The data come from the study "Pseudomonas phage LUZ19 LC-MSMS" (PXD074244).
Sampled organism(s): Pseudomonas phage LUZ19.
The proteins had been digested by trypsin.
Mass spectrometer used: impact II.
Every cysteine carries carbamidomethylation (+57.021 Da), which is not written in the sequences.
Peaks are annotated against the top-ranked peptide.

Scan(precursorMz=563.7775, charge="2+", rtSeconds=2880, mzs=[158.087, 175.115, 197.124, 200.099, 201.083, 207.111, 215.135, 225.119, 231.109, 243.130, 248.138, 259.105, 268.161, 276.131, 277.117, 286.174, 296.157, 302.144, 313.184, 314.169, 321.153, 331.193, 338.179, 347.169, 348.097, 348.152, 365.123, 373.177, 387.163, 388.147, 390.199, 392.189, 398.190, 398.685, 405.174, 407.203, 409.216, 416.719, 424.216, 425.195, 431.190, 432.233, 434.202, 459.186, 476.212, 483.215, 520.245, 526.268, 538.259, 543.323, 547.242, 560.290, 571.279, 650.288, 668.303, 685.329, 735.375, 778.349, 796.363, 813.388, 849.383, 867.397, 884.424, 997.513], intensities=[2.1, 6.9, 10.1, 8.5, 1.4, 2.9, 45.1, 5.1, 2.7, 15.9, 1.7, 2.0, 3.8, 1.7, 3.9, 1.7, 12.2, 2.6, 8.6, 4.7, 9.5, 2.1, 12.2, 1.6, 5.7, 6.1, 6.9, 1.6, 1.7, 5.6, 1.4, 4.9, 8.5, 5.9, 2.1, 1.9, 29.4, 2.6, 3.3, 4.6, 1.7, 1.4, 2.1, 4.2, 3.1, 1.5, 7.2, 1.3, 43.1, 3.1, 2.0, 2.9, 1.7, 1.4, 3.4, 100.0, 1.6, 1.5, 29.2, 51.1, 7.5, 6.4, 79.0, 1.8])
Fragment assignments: 685.33 y5 | 884.42 y7 | 813.39 y6 | 215.14 a2 | 538.26 y4 | 409.22 y3 | 796.36 y6-NH3 | 243.13 b2 | 296.16 b3-H2O | 338.18 y2 | 321.15 y2-NH3 | 313.18 int LAQ | 398.19 y6-H2O++ | 520.25 y4-H2O | 867.40 y7-NH3 | 348.15 int FEA | 398.69 y6-NH3++ | 392.19 y3-NH3 | 314.17 b3 | 425.20 b4-NH3 | 277.12 int FE | 668.30 y5-NH3 | 424.22 b4-H2O | 476.21 int AQFE | 405.17 int QFE | 434.20 y7-NH3++ | 259.11 int FE-H2O | 407.20 y6++ | 997.51 y8 | 286.17 a3 | 571.28 b5-H2O | 387.16 int QFE-H2O | 276.13 int QF | 248.14 int QF-CO | 347.17 int AQF
Suggested sequence: ELAQFEAYR, 0.99
Elemental formula: C51H75N13O16
Precursor mass error: -4.5 ppm
Cleavages seen: 7 of 8
Taxon: Pseudomonas phage